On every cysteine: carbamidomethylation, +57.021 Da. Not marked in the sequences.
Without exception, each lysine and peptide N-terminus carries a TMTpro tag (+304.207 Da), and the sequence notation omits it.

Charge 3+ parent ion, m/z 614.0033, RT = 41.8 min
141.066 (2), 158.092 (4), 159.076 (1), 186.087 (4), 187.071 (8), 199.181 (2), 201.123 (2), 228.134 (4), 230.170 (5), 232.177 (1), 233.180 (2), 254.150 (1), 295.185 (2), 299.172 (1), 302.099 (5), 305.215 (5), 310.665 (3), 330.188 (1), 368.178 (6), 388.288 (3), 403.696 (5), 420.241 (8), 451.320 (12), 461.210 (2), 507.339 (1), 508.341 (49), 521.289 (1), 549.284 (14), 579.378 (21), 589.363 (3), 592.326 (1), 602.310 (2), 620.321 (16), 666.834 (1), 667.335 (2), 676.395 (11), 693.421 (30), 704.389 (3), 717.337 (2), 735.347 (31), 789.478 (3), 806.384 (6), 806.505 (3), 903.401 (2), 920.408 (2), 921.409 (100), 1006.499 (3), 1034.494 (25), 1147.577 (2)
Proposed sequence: DEADADLINAGK
Probability: 99%
Monoisotopic mass: 1838.9871 Da
Explained intensity: 89%
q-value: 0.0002
Protein: Succinyl-CoA:3-ketoacid coenzyme A transferase 1, mitochondrial (Oxct1, Q9D0K2)
Protein positions: 357-368
Species: Mus musculus
Precursor neutral mass: 1838.988 Da
Residues whose order the peaks leave open: none
Peak annotations: y1 (451.320) | y2 (508.341) | y3 (579.378) | y4 (693.421) | y5 (806.505) | b1 (420.241) | b2 (549.284) | b3 (620.321) | b4 (735.347) | b5 (806.384) | b6 (921.409) | b7 (1034.494) | b8 (1147.577) | y4-NH3 (676.395) | y5-NH3 (789.478) | b3-H2O (602.310) | b4-H2O (717.337) | b6-H2O (903.401) | a2 (521.289) | a3 (592.326) | a7 (1006.499) | int(NA-CO) (158.092) | int(AD-CO) (159.076) | int(NA) (186.087) | int(AD) (187.071) | int(IN) (228.134) | int(INA) (299.172) | int(DAD) (302.099) | tag ion (305.215)

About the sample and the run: The material is from Mus musculus. The sample: material: cerebellum; tmt mix: wild type and Fmr1 knockout. The peptides come from proteins digested with trypsin. The mass spectrometer used was Orbitrap Eclipse, with HCD as the fragmentation method.